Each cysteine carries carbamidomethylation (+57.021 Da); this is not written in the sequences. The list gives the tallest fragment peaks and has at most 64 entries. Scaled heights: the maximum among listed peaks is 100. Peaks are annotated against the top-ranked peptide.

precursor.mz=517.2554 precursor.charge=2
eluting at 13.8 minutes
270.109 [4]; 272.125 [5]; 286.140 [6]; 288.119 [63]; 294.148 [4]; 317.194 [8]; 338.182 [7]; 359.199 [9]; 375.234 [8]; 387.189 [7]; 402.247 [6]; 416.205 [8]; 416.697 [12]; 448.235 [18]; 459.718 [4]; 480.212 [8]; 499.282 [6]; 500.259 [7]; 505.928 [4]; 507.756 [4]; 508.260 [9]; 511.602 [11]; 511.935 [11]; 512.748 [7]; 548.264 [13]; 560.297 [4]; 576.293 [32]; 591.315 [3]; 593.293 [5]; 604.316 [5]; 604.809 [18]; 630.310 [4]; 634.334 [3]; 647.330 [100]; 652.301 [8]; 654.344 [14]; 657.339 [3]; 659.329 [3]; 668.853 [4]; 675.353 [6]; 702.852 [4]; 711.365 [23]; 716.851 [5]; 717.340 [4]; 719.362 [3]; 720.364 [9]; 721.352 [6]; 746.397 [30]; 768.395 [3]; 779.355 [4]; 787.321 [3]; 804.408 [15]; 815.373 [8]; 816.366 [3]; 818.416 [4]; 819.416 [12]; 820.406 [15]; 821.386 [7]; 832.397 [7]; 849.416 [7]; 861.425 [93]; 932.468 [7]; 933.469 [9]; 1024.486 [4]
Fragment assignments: y3 +AAR 317.194 | y4 +M 448.235 | y5 +Q 576.293 | y6 +A 647.330 | y7 +V 746.397 | y8 +D 861.425 | y9 +A 932.468 | b3 +TAD 288.119 | b4 +V 387.189 | y6-NH3 630.310 | b3-H2O 270.109 | prec-H2O++ 508.260 | int(ADV) 286.140
Suggested sequence: TADVAQMAAR (fairly confident)
PTMs: none | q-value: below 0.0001 | From protein: Phospholipase/carboxylesterase family protein (MXAN_5251, Q1D1S0) | Measured neutral mass: 1032.496 Da | Stretches of unproven order: A8-R10

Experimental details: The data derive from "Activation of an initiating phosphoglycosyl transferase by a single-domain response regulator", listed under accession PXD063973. The sample was taken from Myxococcus xanthus DK 1622. Cells grown exponentially in 1% CTT broth; whole-cell SLS lysis, trypsin digest and DIA, or biotin labelling, streptavidin pull-down and on-bead digest with DDA; nanoLC C18, Orbitrap Exploris 480, HCD. The sample: strain: DK1622 background; material: cells. Cleaved with trypsin. Fragment spectra were generated by HCD and measured on Orbitrap Exploris 480.